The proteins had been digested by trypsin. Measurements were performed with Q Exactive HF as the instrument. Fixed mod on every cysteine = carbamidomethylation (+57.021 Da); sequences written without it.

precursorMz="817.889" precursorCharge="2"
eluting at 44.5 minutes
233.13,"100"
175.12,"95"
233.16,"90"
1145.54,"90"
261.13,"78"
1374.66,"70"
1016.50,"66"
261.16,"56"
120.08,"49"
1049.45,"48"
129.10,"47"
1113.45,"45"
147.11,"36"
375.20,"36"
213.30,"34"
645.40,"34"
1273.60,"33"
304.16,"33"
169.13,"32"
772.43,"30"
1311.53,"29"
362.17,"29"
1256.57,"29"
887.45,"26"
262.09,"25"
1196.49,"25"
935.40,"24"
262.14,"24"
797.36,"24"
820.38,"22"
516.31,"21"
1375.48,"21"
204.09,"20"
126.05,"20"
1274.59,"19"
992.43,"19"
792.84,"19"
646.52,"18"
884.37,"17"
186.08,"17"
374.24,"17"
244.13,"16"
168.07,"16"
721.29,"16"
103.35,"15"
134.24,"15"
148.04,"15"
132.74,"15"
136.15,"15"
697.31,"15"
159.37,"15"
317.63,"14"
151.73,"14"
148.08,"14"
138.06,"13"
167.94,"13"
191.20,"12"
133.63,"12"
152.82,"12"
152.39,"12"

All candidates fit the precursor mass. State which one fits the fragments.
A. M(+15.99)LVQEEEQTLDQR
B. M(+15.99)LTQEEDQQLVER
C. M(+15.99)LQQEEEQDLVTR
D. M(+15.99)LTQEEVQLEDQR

B.

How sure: 99%
Peak assignments: 175.12 -> y1 +R | 304.16 -> y2 +E | 516.31 -> y4 +LV | 772.43 -> y6 +QQ | 887.45 -> y7 +D | 1016.50 -> y8 +E | 1145.54 -> y9 +E | 1273.60 -> y10 +Q | 1374.66 -> y11 +T | 261.13 -> b2 +M(+15.99)L | 362.17 -> b3 +T | 1256.57 -> y10-NH3 | 233.13 -> a2